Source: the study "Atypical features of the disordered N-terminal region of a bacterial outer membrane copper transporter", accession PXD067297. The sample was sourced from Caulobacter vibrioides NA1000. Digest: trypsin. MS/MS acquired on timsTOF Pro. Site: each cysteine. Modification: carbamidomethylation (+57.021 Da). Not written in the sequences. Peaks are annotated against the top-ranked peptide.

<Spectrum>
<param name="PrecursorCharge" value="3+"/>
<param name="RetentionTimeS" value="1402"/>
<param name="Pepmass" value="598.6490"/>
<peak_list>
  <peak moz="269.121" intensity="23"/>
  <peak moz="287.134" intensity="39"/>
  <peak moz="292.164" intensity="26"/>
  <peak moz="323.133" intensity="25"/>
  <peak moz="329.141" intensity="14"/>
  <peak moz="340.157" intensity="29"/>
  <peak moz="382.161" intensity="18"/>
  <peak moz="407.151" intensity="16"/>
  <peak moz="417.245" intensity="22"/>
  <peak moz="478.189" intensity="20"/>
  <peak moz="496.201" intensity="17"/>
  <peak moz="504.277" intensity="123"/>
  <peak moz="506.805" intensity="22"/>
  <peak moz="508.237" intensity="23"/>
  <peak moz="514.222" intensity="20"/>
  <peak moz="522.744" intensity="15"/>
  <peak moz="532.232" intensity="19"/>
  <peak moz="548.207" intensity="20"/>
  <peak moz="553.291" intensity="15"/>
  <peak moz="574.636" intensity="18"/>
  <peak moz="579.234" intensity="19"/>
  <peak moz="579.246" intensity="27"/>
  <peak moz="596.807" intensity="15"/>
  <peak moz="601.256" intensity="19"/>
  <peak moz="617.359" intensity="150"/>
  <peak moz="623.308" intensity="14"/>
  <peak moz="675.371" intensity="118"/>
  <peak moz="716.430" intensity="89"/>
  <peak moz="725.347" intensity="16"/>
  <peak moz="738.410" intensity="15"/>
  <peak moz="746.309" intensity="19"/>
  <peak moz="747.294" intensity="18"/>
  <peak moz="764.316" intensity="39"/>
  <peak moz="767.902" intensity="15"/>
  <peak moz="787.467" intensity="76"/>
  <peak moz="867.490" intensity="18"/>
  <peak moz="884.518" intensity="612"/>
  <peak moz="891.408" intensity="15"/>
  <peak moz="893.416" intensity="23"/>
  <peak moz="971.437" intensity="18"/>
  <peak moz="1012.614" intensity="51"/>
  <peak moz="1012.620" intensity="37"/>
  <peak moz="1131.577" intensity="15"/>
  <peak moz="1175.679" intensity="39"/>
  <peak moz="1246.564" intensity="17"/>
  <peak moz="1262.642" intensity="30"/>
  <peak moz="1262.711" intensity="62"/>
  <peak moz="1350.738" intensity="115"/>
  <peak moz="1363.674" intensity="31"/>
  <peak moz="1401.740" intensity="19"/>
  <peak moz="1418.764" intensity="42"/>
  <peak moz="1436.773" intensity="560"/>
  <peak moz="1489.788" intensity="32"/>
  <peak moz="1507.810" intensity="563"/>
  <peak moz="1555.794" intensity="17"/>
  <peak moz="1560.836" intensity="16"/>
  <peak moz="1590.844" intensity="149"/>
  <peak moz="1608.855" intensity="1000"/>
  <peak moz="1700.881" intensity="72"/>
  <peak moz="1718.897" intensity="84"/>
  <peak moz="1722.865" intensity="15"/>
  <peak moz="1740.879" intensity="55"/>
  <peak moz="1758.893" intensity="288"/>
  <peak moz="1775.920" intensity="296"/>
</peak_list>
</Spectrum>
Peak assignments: 269.12 = b3-H2O, 287.13 = b3, 292.16 = int YK, 340.16 = b4-H2O, 417.25 = y4, 504.28 = y5, 506.81 = y10++, 514.22 = b6-H2O, 532.23 = b6, 601.26 = b7-H2O, 617.36 = y6, 675.37 = y13++, 716.43 = y7, 764.32 = b8-H2O, 787.47 = y8, 867.49 = y9-NH3, 884.52 = y9, 1012.61 = y10, 1175.68 = y11, 1262.71 = y12, 1418.76 = y14-H2O, 1436.77 = y14, 1489.79 = y15-H2O, 1507.81 = y15, 1590.84 = y16-H2O, 1608.86 = y16, 1718.90 = y17-H2O
Sequence: GQTASSSYKPAVLSNGVK
How sure: 0.99
Calculated monoisotopic mass: 1792.9319 Da
Mass error: -3.8 ppm
Intensity explained: 74%
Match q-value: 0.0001
Protein match: Elongation factor P (efp, B8H1A0)
Neutral mass: 1792.925 Da
Stretches of unproven order: G1-Q2, N15-K18